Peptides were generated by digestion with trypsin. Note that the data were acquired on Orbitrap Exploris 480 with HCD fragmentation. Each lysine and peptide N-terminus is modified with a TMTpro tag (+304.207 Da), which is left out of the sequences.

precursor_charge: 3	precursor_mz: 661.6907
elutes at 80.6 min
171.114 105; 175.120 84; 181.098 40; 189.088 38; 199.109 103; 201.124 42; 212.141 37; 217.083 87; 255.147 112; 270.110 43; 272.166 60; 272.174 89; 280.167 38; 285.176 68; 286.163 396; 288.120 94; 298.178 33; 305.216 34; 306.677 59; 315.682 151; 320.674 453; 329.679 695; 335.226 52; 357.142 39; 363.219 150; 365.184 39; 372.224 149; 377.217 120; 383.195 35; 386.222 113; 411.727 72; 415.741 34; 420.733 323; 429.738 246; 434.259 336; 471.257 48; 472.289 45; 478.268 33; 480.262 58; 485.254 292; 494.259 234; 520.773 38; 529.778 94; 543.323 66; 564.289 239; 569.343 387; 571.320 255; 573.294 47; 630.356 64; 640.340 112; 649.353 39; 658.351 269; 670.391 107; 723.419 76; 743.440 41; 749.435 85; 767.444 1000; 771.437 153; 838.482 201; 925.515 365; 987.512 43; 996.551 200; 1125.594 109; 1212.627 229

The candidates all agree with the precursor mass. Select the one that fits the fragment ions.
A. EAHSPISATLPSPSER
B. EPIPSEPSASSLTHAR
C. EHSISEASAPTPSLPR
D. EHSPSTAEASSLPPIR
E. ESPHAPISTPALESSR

C, that is, EHSISEASAPTPSLPR.

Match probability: 0.99
Identified fragments: y1 +R = 175.12; y2 +P = 272.17; y4 +SL = 472.29; y5 +P = 569.34; y5++ = 285.18; y6 +T = 670.39; y7 +P = 767.44; y8 +A = 838.48; y9 +S = 925.52; y10 +A = 996.55; y11 +E = 1125.59; y12 +S = 1212.63; b1 +E = 434.26; b2 +H = 571.32; b2++ = 286.16; b3 +S = 658.35; b3++ = 329.68; b4 +I = 771.44; b4++ = 386.22; b5++ +S = 429.74; b6 +E = 987.51; b6++ = 494.26; b7++ +A = 529.78; b8++ +S = 573.29; y2-NH3 = 255.15; y7-H2O = 749.44; b3-H2O = 640.34; b3-H2O++ = 320.67; b4-H2O++ = 377.22; b5-H2O++ = 420.73; b6-H2O++ = 485.25; b7-H2O++ = 520.77; b8-H2O++ = 564.29; a2 = 543.32; a3 = 630.36; a4 = 743.44; internal PT-CO = 171.11; internal PT-H2O = 181.10; internal SE-CO = 189.09; internal PT = 199.11; internal SI = 201.12; internal SE = 217.08; internal SEA-H2O = 270.11; internal PSL-H2O = 280.17; internal SEA = 288.12; internal PSL = 298.18; internal PTPS = 383.20; intact tag = 305.22